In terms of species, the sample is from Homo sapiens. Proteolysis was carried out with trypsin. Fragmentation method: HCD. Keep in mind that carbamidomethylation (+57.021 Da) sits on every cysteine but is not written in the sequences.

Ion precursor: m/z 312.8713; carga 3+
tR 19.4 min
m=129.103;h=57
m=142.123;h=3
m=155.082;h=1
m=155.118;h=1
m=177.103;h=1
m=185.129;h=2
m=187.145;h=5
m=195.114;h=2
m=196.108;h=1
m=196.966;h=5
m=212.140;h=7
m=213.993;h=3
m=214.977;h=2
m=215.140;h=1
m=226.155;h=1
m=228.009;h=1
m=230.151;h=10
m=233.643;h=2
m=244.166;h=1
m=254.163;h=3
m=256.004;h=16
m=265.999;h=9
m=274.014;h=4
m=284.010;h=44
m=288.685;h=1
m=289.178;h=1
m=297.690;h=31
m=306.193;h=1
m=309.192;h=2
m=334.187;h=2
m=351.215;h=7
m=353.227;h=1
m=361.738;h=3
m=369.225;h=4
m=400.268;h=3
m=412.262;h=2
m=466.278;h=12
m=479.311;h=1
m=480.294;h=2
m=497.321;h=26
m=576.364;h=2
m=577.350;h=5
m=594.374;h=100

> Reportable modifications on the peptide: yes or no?
No.

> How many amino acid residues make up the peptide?
8 residues long.

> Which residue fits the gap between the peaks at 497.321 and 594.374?
A residue mass of 97.053, that of proline (P), matches the observed gap of 97.053.

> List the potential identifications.
#1 ITKPPRPK: near certain

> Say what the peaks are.
y2 = 244.166, y3 = 400.268, y4 = 497.321, y5 = 594.374, y5 2+ = 297.690, y6 2+ = 361.738, y7 2+ = 412.262, b2 = 215.140, y1-H2O = 129.103, y2-H2O = 226.155, y4-H2O = 479.311, y4-NH3 = 480.294, y5-NH3 = 577.350, y5-NH3 2+ = 289.178, y6-NH3 2+ = 353.227, a2 = 187.145, internal PP = 195.114, internal TK-H2O = 212.140, internal TK = 230.151, internal PR = 254.163, internal PPR = 351.215

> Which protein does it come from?
Beta-defensin 127 (DEFB127, Q9H1M4), residues 66 to 73.

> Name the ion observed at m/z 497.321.
The peak at m/z 497.321 is y4: the last 4 residues (PRPK), charge 1+.

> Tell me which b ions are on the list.
b2.

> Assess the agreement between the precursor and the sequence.
We calculate m/z 312.8712, so the error is +0.5 ppm.